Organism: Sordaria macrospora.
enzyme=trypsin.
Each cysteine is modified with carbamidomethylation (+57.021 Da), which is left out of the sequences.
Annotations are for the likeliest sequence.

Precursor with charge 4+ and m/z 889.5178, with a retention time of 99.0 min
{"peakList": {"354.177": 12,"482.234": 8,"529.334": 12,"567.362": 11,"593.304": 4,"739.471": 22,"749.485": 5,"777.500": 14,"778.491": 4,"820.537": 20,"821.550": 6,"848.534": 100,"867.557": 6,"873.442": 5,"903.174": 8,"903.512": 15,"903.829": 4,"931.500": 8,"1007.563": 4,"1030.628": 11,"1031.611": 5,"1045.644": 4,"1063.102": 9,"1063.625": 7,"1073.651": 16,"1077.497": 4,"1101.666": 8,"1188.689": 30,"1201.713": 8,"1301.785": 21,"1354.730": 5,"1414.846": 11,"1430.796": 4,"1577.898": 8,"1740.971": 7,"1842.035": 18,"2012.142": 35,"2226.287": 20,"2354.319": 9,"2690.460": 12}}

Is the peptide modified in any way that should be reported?
No, there is none to report.

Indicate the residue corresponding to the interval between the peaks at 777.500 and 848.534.
The spacing of 71.034 matches alanine (A), whose residue mass is 71.037.

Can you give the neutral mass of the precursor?
The calculation (m/z − 1.00728) × 4 returns 3554.042 Da.

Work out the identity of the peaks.
PGAQ internal (354.177) | PGAQQ internal (482.234) | y5 (529.334) | b5 (567.362) | y7 (739.471) | b7 (777.500) | a8 (820.537) | b8 (848.534) | y8 (867.557) | y25³⁺ (903.174) | y25³⁺ iso1 (903.512) | y9 (1030.628) | a11 (1045.644) | y19²⁺ (1063.102) | b11 (1073.651) | y10 (1101.666) | y11 (1188.689) | b12 (1201.713) | y12 (1301.785) | y13 (1414.846) | b14 (1430.796) | y15 (1740.971) | y16 (1842.035) | y18 (2012.142) | y20 (2226.287) | y21 (2354.319) | y25-NH3 (2690.460)

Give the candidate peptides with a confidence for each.
VRLPTPLAPGAQQTLGITYYLLSAYKPLPATIK
Confidence: near certain

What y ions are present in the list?
y5, y7, y8, y9, y10, y11, y12, y13, y15, y16, y18, y19, y20, y21 and y25.